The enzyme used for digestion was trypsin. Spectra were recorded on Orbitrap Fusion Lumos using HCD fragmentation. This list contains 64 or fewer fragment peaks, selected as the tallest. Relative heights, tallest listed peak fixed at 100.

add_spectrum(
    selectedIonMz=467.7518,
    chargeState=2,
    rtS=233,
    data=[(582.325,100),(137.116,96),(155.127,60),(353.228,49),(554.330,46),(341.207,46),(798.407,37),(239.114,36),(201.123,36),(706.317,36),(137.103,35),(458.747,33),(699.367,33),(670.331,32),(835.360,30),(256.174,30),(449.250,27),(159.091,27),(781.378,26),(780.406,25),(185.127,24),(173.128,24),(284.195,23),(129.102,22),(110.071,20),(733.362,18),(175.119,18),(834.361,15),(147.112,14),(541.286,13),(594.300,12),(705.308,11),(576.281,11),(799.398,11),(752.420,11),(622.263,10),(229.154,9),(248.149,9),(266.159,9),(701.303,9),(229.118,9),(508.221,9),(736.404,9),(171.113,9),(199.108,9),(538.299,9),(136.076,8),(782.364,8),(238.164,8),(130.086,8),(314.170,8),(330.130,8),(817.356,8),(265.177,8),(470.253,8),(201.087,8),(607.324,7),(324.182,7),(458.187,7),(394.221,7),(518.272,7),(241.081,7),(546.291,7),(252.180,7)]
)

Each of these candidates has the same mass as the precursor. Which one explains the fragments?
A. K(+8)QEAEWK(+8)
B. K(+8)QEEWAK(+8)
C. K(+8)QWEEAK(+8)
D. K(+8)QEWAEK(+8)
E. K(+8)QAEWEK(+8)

Selected: A, K(+8)QEAEWK(+8). Matched ions (b and y): 8 for A, 5 for B, 3 for C, 5 for D and 4 for E.

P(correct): 99%
Fragment assignments: 137.116 = y1-H2O, 155.127 = y1, 341.207 = y2, 458.747 = precursor-H2O++, 670.331 = y5, 159.091 = imm(W), 541.286 = y4, 594.300 = b5, 576.281 = b5-H2O, 248.149 = b2-NH3, 330.130 = int. EAE, 265.177 = b2, 470.253 = y3, 324.182 = y2-NH3, 458.187 = int. QEAE, 394.221 = b3